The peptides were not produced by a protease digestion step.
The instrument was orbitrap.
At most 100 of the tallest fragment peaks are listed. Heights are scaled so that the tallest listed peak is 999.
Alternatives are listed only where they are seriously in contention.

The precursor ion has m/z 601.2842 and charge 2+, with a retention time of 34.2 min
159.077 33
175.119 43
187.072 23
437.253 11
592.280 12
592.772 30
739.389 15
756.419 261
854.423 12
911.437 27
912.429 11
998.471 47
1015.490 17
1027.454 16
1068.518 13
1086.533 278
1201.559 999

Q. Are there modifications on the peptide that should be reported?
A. Nope.

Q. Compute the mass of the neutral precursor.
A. 1200.554 Da, which is the difference m/z − 1.00728 multiplied by 2.

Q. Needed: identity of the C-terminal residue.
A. Arginine (R)

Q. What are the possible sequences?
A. DASGDYRVYR [high, 99%]

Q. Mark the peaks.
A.
1201.559: precursor+
1086.533: y9+
756.419: y5+
998.471: y8-NH3+
175.119: y1+
159.077: a2+
592.772: precursor-NH3++
911.437: y7-NH3+
187.072: b2+
1015.490: y8+
1027.454: b9+
739.389: y5-NH3+
1068.518: y9-H2O+
854.423: y6-NH3+
592.280: precursor-H2O++
437.253: y3+